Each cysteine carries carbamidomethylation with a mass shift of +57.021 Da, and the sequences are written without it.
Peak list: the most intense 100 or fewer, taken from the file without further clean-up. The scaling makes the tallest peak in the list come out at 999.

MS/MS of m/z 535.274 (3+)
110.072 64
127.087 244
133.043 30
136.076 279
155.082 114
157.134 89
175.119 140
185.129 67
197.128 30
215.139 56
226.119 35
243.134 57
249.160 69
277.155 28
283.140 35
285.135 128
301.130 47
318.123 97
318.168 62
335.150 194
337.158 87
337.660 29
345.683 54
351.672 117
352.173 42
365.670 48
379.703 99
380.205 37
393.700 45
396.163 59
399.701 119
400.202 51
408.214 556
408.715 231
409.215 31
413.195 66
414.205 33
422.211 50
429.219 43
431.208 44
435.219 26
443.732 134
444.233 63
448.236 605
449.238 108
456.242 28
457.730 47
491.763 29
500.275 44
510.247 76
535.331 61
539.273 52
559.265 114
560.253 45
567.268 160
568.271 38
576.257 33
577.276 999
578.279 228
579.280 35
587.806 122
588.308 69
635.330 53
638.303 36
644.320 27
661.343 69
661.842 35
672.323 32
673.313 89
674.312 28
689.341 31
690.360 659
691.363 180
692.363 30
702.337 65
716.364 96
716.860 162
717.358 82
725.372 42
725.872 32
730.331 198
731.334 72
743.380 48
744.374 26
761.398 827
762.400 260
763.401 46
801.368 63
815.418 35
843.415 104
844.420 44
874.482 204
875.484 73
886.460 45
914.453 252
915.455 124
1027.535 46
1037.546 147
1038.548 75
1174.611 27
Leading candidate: GPQFHYIALELCR, almost certain
PTMs: only the fixed ones; Bonds covered: 11 of 12; Observed mass: 1602.800 Da; Order not fixed by the main ion series: G1-P2
Fragment annotation: y4 (577.276) | y6 (761.398) | y5 (690.360) | y3 (448.236) | imm. Y (136.076) | y6 13C (762.400) | b8 (914.453) | a2 (127.087) | y4 13C (578.279) | y7 (874.482) | b6 (730.331) | y2 (335.150) | y5 13C (691.363) | y11-NH3²⁺ (716.860) | b5 (567.268) | y8 (1037.546) | y1 (175.119) | internal FH (285.135) | b8 13C (915.455) | y9²⁺ (587.806) | b2 (155.082) | y4-H2O (559.265) | y3 13C (449.238) | b7 (843.415) | y2-NH3 (318.123) | y11-H2O²⁺ (716.364) | internal IA-CO (157.134) | internal PQFHY (673.313) | y11-NH3²⁺ 13C (717.358) | internal PQFH (510.247) | y8 13C (1038.548) | y7 13C (875.484) | b6 13C (731.334) | y9²⁺ 13C (588.308) | y10²⁺ (661.343) | internal YI-CO (249.160) | internal IA (185.129) | internal QFH (413.195) | a6 (702.337) | imm. H (110.072) | internal LE (243.134) | internal LE-CO (215.139) | y5²⁺ (345.683) | b11²⁺ (635.330) | a5 (539.273) | b7²⁺ (422.211) | b6²⁺ (365.670) | b8²⁺ (457.730) | internal HY (301.130) | b9 (1027.535) | y6 13C2 (763.401) | y4-NH3 (560.253) | a8 (886.460) | y3-NH3 (431.208) | b7 13C (844.420) | y11²⁺ (725.372) | b5 13C (568.271) | b3 (283.140) | y10²⁺ 13C (661.842) | a7 (815.418) | y4 13C2 (579.280) | internal PQ (226.119) | internal QFHY (576.257) | y11²⁺ 13C (725.872) | imm. C(cam) (133.043) | y5 13C2 (692.363) | internal YI (277.155) | internal PQFHY 13C (674.312) | y9 (1174.611) | y6-NH3 (744.374)

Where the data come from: The sample: run type: standard. Spectra were acquired by HCD fragmentation. Origin: chemical peptide synthesis.